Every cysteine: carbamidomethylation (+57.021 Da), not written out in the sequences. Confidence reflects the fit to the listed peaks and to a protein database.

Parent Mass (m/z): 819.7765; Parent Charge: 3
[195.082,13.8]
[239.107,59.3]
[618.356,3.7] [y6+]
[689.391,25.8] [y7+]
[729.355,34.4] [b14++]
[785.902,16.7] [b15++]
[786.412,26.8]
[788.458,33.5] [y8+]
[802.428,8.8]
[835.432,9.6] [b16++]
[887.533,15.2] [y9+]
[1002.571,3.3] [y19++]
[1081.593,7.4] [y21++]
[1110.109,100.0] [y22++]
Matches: {"THGSALFTRGETQALVVATLGTAR": 0.90}
Modifications: none
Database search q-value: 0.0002
Protein: Polyribonucleotide nucleotidyltransferase (pnp, Q88DW0)
Protein positions: 338-361
Measured neutral mass: 2456.308 Da
Residues the ladder does not order: T1-H2, S4-A5, L6-A14, T19-R24

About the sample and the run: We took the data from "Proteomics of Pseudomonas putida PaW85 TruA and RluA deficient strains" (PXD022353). The sample originates from Pseudomonas putida KT2440. Recorded for this sample: strain: PaW85 (KT2440 isogenic); material: whole cells; genotype: rluA deletion; medium: M9 glucose + casamino acids; time: mid-log phase. Enzymatic digestion was performed using trypsin. Acquisition instrument: LTQ Orbitrap XL.